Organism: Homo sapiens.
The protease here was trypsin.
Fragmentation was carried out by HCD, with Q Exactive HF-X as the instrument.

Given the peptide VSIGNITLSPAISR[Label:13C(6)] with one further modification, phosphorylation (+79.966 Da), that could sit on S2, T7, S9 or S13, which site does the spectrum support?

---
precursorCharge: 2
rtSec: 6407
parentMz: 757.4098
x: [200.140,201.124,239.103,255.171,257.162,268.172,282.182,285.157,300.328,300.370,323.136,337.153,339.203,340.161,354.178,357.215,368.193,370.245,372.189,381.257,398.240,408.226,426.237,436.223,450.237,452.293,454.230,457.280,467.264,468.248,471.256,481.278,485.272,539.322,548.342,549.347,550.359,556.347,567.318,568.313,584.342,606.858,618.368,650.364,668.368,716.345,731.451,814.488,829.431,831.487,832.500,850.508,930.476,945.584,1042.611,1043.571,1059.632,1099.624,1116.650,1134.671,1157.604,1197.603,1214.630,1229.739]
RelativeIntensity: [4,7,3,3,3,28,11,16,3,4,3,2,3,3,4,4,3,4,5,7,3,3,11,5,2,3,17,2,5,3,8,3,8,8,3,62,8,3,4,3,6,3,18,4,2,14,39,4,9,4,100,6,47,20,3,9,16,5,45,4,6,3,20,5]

Ion evidence (y_6+ at 716.345 and y_7+ at 829.431) fits S9, not T7. Agreement with y_2+ at 268.172, y_3+ at 381.257 and y_5+ at 549.347 is found for S9 but not for S13. The modification must be on S9, not on S2, to fit y_6+ at 716.345, y_8+ at 930.476 and y_11+ at 1214.630. The peptide is VSIGNITLS[Phospho]PAISR[Label:13C(6)], with the modification on S9.

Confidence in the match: high
Ion assignments: int SI (201.124), y_2+ (268.172), b_3-H2O+ (282.182), int IGN (285.157), b_4-H2O+ (339.203), b_4+ (357.215), int SIGN (372.189), y_3+ (381.257), int IGNI (398.240), y_4+ (452.293), b_5-NH3+ (454.230), b_5+ (471.256), y_5+ (549.347), a_6+ (556.347), b_6-NH3+ (567.318), b_6+ (584.342), y_6-H3PO4+ (618.368), b_7-NH3+ (668.368), y_6+ (716.345), y_7-H3PO4+ (731.451), y_7+ (829.431), y_8-H3PO4+ (832.500), y_8+ (930.476), y_9-H3PO4+ (945.584), y_9+ (1043.571), y_10-H3PO4+ (1059.632), y_11-H3PO4+ (1116.650), y_10+ (1157.604), y_11-NH3+ (1197.603), y_11+ (1214.630), y_12-H3PO4+ (1229.739)